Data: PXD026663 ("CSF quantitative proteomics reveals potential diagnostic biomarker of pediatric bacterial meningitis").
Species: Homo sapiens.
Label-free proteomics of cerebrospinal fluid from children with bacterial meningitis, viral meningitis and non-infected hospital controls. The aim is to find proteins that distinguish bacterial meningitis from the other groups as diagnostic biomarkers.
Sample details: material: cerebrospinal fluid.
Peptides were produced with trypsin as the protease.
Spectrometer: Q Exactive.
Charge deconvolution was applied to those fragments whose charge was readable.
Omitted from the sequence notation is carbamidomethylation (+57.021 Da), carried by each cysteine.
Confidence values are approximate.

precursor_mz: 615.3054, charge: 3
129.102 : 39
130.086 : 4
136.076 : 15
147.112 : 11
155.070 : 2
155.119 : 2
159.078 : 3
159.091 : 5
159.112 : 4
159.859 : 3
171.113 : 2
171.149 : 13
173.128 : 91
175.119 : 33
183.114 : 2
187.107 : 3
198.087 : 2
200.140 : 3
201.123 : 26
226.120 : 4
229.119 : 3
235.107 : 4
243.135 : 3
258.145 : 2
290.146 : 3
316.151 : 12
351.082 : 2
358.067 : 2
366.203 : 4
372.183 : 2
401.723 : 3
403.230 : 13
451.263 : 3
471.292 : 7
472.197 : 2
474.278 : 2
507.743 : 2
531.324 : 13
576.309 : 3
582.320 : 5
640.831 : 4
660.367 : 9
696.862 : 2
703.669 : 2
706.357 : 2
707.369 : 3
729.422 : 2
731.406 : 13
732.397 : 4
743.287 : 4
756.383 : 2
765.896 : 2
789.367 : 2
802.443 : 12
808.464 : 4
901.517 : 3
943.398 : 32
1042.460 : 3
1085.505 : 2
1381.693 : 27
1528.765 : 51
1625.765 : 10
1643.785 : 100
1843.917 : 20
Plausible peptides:
1. SLDFTELDVAAEKIDR + a sodium ion in place of a proton (+21.982 Da) (site open) [probable]
Source protein: Angiotensinogen (AGT, P01019); Neutral mass: 1842.894 Da
Identified fragments: [(171.113, "internal VA"), (173.128, "a2"), (175.119, "y1"), (183.114, "b2-H2O"), (201.123, "b2"), (229.119, "internal LD"), (243.135, "internal EL"), (258.145, "internal EK"), (290.146, "y2"), (316.151, "b3"), (366.203, "y6 2+"), (401.723, "y7 2+"), (403.230, "y3"), (451.263, "y8 2+"), (531.324, "y4"), (576.309, "y10 2+"), (640.831, "y11 2+"), (660.367, "y5"), (731.406, "y6"), (802.443, "y7"), (901.517, "y8"), (943.398, "b8"), (1042.460, "b9"), (1381.693, "y12"), (1528.765, "y13"), (1625.765, "y14-H2O"), (1643.785, "y14")]